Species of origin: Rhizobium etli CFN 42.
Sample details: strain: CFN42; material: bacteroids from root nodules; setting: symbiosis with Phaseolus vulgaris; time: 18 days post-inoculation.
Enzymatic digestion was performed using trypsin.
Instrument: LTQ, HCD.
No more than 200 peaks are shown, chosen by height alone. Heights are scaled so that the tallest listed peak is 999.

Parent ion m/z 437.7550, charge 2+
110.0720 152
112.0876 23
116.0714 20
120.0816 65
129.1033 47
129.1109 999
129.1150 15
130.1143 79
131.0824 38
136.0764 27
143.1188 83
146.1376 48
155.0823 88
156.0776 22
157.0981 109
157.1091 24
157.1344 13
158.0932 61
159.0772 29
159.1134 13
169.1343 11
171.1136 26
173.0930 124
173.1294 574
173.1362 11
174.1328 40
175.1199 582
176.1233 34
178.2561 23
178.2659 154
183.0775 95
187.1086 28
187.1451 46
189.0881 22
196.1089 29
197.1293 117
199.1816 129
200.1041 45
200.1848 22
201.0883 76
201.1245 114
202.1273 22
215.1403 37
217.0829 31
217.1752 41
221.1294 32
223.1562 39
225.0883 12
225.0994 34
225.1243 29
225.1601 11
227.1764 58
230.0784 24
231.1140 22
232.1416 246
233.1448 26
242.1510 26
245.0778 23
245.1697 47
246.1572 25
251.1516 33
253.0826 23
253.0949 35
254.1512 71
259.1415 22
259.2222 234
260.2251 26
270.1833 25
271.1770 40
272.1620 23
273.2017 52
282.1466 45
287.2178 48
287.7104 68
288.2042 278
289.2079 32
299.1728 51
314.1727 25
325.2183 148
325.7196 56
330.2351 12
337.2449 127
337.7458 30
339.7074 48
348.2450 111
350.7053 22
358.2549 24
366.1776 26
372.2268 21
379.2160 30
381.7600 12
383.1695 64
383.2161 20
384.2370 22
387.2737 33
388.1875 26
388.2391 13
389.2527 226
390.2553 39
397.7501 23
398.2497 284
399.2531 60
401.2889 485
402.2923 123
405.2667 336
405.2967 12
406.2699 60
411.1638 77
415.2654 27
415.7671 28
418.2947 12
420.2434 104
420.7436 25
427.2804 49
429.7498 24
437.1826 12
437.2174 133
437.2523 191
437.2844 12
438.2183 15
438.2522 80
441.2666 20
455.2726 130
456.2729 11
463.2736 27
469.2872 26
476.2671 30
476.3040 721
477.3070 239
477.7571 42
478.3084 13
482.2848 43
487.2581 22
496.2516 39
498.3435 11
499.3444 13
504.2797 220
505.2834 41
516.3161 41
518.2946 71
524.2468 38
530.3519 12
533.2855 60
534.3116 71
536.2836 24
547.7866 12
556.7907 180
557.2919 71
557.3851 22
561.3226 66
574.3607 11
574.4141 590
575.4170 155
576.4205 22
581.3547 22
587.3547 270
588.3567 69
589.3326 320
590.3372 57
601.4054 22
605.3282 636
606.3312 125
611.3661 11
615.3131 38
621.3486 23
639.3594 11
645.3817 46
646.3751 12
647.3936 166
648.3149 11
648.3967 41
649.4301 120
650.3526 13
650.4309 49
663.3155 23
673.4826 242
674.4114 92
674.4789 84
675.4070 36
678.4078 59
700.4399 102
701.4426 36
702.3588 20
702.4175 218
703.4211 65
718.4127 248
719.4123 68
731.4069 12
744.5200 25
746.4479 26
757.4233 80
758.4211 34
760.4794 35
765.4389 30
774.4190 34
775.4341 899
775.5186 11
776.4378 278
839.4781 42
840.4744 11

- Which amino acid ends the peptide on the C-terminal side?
  Residue: arginine (R).

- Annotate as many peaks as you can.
  112.0876 = R-NH3 immonium | 129.1033 = a2 | 129.1150 = R immonium | 157.0981 = b2 | 157.1091 = y1-H2O | 158.0932 = y1-NH3 | 175.1199 = y1 | 176.1233 = y1 isotope | 254.1512 = GLT-H2O internal | 270.1833 = b3 | 271.1770 = y2-NH3 | 272.1620 = GLT internal | 288.2042 = y2 | 289.2079 = y2 isotope | 350.7053 = y6-H2O++ | 372.2268 = y3-NH3 | 379.2160 = y7-H2O++ | 389.2527 = y3 | 390.2553 = y3 isotope | 487.2581 = y4-NH3 | 504.2797 = y4 | 505.2834 = y4 isotope | 605.3282 = y5 | 606.3312 = y5 isotope | 718.4127 = y6 | 719.4123 = y6 isotope | 757.4233 = y7-H2O | 758.4211 = y7-H2O isotope | 775.4341 = y7 | 776.4378 = y7 isotope

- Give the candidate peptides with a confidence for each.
  VGLTDTLR, confident
Likely co-fragmented peptide: SLSADHLAEITR/3 at m/z 438.24, with 201.1245 = b2 | 518.2946 = y4 | 589.3326 = y5 | 702.4175 = y6 | 839.4781 = y7